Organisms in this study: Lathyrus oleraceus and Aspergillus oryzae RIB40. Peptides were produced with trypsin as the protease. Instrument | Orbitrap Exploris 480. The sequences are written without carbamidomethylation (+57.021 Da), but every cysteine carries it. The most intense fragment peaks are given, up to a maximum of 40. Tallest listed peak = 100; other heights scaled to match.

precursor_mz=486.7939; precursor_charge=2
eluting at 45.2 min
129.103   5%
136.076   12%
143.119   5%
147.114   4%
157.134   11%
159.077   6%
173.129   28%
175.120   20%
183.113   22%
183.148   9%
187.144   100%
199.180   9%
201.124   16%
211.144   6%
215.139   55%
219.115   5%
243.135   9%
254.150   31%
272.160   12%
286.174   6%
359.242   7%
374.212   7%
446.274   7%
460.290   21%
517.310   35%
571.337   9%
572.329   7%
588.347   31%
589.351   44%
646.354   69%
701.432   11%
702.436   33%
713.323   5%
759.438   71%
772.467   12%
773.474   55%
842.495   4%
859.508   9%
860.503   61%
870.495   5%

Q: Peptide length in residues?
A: The peptide is 9 residues long.

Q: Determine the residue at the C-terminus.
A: Residue: arginine (R).

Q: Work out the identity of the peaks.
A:
y1 +R: 175.12
y3 +AL: 359.24
y4 +T: 460.29
y5 +Q: 588.35
y6 +L: 701.43
y7 +A: 772.47
y8 +S: 859.51
b2 +LS: 201.12
b3 +A: 272.16
b2-H2O: 183.11
b3-H2O: 254.15
a2: 173.13
int(TAL): 286.17

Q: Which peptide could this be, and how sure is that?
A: LSALQTALR (confidence 0.99)

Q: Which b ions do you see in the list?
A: b2 and b3.

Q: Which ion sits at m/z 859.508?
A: For m/z 859.508, the assignment is y8: the last 8 residues (SALQTALR), charge 1+.

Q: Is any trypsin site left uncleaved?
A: There are none.

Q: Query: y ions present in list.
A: y1, y3, y4, y5, y6, y7 and y8.